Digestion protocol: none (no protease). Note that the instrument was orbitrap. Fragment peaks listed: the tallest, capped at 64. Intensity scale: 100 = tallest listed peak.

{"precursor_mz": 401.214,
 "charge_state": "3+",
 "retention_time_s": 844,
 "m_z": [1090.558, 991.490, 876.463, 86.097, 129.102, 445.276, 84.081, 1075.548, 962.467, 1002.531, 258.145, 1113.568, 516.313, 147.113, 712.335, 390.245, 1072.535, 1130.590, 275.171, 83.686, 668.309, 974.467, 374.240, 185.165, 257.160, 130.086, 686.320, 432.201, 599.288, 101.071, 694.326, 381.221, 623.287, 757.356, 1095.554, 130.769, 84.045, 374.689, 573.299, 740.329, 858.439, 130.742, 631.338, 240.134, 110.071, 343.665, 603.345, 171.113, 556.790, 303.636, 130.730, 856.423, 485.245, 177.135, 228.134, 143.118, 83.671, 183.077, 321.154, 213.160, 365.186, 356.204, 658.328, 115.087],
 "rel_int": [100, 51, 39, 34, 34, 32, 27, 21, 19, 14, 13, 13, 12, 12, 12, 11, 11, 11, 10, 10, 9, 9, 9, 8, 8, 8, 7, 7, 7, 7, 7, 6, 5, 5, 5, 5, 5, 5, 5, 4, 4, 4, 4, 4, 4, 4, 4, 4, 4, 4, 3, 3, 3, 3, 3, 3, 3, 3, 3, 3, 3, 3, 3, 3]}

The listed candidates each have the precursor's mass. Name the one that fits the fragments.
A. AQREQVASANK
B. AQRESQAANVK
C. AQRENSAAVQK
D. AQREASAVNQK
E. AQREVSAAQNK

Answer: C (AQRENSAAVQK). Match counts for b and y ions: 5 for A, 5 for B, 14 for C, 6 for D and 5 for E.

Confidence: 0.99
Matched peaks: imm(E-18) 84.045; imm(K-17) 84.081; imm(Q) 101.071; y1-18 129.102; y1-17 130.086; y1 147.113; b2-17 183.077; y2-18 257.160; y2-17 258.145; y2 275.171; b6(2+) 343.665; b3 356.204; y3 374.240; y4 445.276; b4 485.245; y5 516.313; y10-18(2+) 556.790; b5 599.288; y6 603.345; a6 658.328; b6-18 668.309; b6 686.320; b7-17 740.329; b7 757.356; y9 1002.531; y10-17 1113.568; y10 1130.590